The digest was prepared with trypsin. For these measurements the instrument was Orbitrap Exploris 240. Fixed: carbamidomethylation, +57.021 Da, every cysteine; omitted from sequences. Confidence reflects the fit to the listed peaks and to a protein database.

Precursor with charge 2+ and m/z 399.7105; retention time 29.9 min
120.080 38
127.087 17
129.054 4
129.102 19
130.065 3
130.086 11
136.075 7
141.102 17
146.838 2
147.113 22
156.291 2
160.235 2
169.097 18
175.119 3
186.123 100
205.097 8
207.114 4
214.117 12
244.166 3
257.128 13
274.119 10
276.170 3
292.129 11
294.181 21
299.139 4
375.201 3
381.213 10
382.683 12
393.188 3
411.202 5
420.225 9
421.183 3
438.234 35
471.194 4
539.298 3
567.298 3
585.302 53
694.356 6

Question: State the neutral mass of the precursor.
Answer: In daltons, 797.406, from (m/z − 1.00728) × 2.

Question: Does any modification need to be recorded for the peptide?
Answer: No, none to report.

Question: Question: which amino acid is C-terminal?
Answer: Lysine (K).

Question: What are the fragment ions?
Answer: a2 = 186.12; y5 = 585.30; Imm-F = 120.08; y4 = 438.23; y1 = 147.11; y2 = 294.18; y1-H2O = 129.10; b2 = 214.12; y1-NH3 = 130.09; internal FGS = 292.13; internal FGS-H2O = 274.12; y3 = 381.21; y4-H2O = 420.23; internal FG = 205.10; y2-H2O = 276.17

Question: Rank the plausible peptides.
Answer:
1. NVFGSFK (almost certain)

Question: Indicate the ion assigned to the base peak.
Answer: That's a2 at m/z 186.123, in other words the first 2 residues (NV), charge 1+, minus CO.

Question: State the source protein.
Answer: glutathione transferase (OLEA9_A018645, A0A8S0QKB0), residues 132 to 138.